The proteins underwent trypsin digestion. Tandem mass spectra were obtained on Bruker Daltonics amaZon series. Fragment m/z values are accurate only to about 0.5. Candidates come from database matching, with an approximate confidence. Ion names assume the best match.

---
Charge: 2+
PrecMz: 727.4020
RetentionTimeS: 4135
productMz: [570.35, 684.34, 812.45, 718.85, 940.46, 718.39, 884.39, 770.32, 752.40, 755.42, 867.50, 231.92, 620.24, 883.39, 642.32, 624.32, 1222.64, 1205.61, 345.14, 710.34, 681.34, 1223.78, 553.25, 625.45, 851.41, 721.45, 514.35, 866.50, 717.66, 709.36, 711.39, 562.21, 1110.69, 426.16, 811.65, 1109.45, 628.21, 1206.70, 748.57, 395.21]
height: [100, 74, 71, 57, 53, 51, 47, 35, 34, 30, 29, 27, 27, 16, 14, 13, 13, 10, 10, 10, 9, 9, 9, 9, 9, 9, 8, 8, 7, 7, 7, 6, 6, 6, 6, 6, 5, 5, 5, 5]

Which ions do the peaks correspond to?
231.92 = y2, 345.14 = y3, 514.35 = b5, 553.25 = b6-H2O or y5-NH3, 570.35 = y5, 620.24 = y13^2, 624.32 = b7-H2O, 642.32 = b7, 681.34 = b8-H2O, 684.34 = y6, 718.39 = precursor-H2O^2, 752.40 = b9-H2O, 755.42 = y7, 770.32 = b9, 812.45 = y8, 867.50 = b10-NH3, 883.39 = y9, 884.39 = b10, 940.46 = y10, 1109.45 = b12, 1110.69 = y12, 1205.61 = b13-NH3, 1206.70 = b13-NH3 M+1, 1222.64 = b13, 1223.78 = b13 M+1

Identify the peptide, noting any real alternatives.
LTEGLGAGANPQIGR [near certain, 99%]